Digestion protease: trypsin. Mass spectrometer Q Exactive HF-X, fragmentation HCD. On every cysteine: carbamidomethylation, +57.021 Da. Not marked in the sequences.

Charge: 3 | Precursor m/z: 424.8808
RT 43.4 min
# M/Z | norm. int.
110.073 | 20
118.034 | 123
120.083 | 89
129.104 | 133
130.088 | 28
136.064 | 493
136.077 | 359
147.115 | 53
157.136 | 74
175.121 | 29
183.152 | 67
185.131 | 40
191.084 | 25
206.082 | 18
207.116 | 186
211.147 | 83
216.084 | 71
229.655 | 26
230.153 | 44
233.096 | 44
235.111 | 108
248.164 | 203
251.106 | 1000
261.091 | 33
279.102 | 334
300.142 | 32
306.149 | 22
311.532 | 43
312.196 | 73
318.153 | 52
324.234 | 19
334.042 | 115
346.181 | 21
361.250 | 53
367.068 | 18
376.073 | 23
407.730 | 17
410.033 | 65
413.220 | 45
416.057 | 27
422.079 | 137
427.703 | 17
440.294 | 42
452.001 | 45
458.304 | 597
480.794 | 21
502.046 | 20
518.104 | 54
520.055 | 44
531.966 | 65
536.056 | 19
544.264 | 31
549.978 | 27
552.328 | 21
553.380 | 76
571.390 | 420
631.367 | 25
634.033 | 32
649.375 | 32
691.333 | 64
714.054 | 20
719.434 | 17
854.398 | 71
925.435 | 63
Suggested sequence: IAYAYFMHEK (99%)
Calculated mass: 1271.6009 Da | Intensity explained: 20% | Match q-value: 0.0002 | Source protein: Transcription-repair-coupling factor (mfd, A0A2X0SDE7) | Residues: 933-942 | Residues the ladder does not order: I1-A2, H8-E9
Annotation: [(136.08, "immonium Y"), (207.12, "y3++"), (129.10, "y1-H2O"), (120.08, "immonium F"), (157.14, "a2"), (854.40, "y6"), (691.33, "y5"), (925.44, "y7"), (147.12, "y1"), (413.22, "y3"), (185.13, "b2"), (544.26, "y4"), (130.09, "y1-NH3"), (110.07, "immonium H"), (427.70, "y6++")]